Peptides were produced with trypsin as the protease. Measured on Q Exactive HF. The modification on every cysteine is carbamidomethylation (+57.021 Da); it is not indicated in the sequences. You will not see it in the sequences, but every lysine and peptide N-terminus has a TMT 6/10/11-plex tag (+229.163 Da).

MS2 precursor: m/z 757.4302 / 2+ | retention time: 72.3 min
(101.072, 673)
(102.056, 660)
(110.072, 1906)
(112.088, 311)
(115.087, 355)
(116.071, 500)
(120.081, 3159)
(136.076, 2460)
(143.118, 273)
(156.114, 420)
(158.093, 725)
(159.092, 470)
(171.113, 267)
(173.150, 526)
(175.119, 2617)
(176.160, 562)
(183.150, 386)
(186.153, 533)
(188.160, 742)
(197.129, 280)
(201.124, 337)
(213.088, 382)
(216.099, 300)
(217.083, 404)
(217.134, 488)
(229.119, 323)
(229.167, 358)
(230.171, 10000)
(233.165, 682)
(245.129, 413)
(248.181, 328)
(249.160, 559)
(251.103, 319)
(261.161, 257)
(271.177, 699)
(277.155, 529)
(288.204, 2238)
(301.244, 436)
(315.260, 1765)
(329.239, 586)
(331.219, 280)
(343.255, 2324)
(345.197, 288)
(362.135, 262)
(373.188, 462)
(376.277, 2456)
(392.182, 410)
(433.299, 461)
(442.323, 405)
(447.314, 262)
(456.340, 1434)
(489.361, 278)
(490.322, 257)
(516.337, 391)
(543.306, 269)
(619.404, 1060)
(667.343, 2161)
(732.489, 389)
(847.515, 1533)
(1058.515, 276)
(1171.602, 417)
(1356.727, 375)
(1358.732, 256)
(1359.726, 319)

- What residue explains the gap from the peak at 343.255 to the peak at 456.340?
  Observed 113.085, residue mass 113.084, matched to leucine or isoleucine (L/I).

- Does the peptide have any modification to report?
  The answer is no.

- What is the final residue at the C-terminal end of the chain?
  R (arginine).

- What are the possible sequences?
  ILYLDYSEIR [99%]

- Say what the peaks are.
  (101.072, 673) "unassigned"
(102.056, 660) "Imm-E"
(110.072, 1906) "unassigned"
(112.088, 311) "Imm-R-NH3"
(115.087, 355) "unassigned"
(116.071, 500) "unassigned"
(120.081, 3159) "unassigned"
(136.076, 2460) "Imm-Y"
(143.118, 273) "unassigned"
(156.114, 420) "unassigned"
(158.093, 725) "y1-NH3"
(159.092, 470) "unassigned"
(171.113, 267) "unassigned"
(173.150, 526) "unassigned"
(175.119, 2617) "y1"
(176.160, 562) "unassigned"
(183.150, 386) "unassigned"
(186.153, 533) "unassigned"
(188.160, 742) "unassigned"
(197.129, 280) "unassigned"
(201.124, 337) "unassigned"
(213.088, 382) "unassigned"
(216.099, 300) "unassigned"
(217.083, 404) "unassigned"
(217.134, 488) "unassigned"
(229.119, 323) "unassigned"
(229.167, 358) "unassigned"
(230.171, 10000) "intact tag"
(233.165, 682) "unassigned"
(245.129, 413) "unassigned"
(248.181, 328) "unassigned"
(249.160, 559) "unassigned"
(251.103, 319) "unassigned"
(261.161, 257) "unassigned"
(271.177, 699) "y2-NH3"
(277.155, 529) "unassigned"
(288.204, 2238) "y2"
(301.244, 436) "unassigned"
(315.260, 1765) "a1"
(329.239, 586) "unassigned"
(331.219, 280) "unassigned"
(343.255, 2324) "b1"
(345.197, 288) "unassigned"
(362.135, 262) "unassigned"
(373.188, 462) "unassigned"
(376.277, 2456) "unassigned"
(392.182, 410) "int. YLD"
(433.299, 461) "unassigned"
(442.323, 405) "unassigned"
(447.314, 262) "unassigned"
(456.340, 1434) "b2"
(489.361, 278) "unassigned"
(490.322, 257) "unassigned"
(516.337, 391) "unassigned"
(543.306, 269) "unassigned"
(619.404, 1060) "b3"
(667.343, 2161) "y5"
(732.489, 389) "b4"
(847.515, 1533) "b5"
(1058.515, 276) "y8"
(1171.602, 417) "y9"
(1356.727, 375) "unassigned"
(1358.732, 256) "unassigned"
(1359.726, 319) "unassigned"

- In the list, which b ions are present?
  b1, b2, b3, b4 and b5.

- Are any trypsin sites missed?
  It has none.

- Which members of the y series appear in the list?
  y1, y2, y5, y8 and y9.

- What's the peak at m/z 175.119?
  For m/z 175.119, the assignment is y1: the last residue (R), charge 1+.